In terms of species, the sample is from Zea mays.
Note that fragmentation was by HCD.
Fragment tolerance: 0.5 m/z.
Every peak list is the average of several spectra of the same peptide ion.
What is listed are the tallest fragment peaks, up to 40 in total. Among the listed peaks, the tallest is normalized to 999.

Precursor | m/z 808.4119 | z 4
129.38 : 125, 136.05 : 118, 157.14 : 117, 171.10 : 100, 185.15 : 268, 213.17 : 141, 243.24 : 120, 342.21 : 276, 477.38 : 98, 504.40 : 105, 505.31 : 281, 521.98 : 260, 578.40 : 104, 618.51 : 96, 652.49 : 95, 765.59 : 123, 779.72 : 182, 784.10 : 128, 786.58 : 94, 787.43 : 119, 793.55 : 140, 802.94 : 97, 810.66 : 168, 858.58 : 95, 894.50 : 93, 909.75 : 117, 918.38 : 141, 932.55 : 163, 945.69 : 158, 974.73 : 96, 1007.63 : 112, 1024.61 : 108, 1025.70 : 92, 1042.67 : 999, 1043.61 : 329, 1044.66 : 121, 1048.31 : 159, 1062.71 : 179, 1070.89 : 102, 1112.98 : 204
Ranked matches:
#1 DPEYLEFLEFISKPTEHLPSAEIQLER, probability 0.99
Formula: C148H224N34O47
Calculated monoisotopic mass: 3229.6183 Da
Cleavages seen: 15 of 26
Fragment assignments:
- 787.43: y6
- 858.58: y7
- 945.69: y8
- 1042.67: y9
- 521.98: y9++
- 578.40: y10++
- 810.66: y14++
- 918.38: y16++
- 974.73: y17++
- 1048.31: y18++
- 1112.98: y19++
- 213.17: b2
- 342.21: b3
- 505.31: b4
- 618.51: b5
- 894.50: b7
- 1007.63: b8
- 157.14: y1-H2O
- 1024.61: y9-H2O
- 185.15: a2
- 136.05: immonium Y
- 1043.61: y9 13C